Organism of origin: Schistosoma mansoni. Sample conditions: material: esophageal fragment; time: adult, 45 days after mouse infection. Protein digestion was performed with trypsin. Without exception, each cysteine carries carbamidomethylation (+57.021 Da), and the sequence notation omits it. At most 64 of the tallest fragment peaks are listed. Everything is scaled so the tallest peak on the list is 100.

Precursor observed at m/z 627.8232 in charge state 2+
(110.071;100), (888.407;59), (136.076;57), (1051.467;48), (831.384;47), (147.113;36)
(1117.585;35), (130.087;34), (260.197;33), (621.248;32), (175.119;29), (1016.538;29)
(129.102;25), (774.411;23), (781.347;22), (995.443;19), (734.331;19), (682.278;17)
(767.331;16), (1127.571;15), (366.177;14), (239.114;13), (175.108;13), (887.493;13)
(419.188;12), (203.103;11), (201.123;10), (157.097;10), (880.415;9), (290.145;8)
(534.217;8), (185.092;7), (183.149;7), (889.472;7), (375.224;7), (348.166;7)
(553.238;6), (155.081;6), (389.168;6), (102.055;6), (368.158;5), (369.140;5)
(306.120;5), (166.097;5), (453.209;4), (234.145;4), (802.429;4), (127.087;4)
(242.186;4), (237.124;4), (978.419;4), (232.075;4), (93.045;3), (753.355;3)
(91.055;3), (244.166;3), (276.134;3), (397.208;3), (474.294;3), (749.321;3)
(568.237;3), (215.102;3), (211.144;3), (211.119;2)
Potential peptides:
1. HTEIGLLNSDR - 99%
PTMs: none | Calculated monoisotopic mass: 1253.6364 Da | Precursor mass error: -3.6 ppm | From protein: Multivesicular body subunit 12A (A0A3Q0KEF9) | Protein's organism: Schistosoma mansoni | Order taken from the database: G5-S9
Matched peaks: E immonium 102.055, H immonium 110.071, y1+ 175.119, a2+ 211.119, b2+ 239.114, y2+ 290.145, b3+ 368.158, y7+ 774.411, y8+ 887.493, y9+ 1016.538, y10+ 1117.585